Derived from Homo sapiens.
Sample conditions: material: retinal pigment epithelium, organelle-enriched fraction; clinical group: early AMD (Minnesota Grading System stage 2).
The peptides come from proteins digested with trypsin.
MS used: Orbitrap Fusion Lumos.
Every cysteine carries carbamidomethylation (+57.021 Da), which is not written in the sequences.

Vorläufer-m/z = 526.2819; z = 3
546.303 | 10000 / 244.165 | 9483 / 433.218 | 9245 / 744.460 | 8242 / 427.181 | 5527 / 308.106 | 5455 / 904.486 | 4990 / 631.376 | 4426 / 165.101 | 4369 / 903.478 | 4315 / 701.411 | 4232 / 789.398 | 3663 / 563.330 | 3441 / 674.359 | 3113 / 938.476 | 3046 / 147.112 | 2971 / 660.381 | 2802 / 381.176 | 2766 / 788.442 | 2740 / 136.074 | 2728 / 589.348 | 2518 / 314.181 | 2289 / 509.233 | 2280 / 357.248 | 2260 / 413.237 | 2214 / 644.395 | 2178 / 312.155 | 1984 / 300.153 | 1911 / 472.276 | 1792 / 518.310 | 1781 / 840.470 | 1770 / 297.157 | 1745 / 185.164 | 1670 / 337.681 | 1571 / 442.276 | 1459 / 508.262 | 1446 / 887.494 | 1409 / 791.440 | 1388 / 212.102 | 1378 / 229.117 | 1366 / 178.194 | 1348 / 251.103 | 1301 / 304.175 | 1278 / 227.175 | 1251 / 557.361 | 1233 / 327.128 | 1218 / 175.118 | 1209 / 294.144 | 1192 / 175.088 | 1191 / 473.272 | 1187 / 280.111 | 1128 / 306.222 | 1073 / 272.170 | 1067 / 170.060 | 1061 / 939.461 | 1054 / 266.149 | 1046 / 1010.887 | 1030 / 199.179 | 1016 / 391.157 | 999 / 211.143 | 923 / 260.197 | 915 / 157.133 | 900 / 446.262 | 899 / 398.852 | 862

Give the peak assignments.
147.112  y1
244.165  y2
357.248  y3
557.361  y5
644.395  y6
701.411  y7
788.442  y8
903.478  y9
304.175  b2
433.218  b3
546.303  b4
674.359  b5
337.681  b5 2+
518.310  a4

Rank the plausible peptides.
RFELQDSGSSLLPK (confident)

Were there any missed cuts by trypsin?
No cut occurred after R1, so the count is 1.

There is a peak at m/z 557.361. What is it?
m/z 557.361, ion y5, the last 5 residues (SLLPK), charge 1+.

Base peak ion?
The peak at m/z 546.303 is assigned to b4, which represents the first 4 residues (RFEL), charge 1+.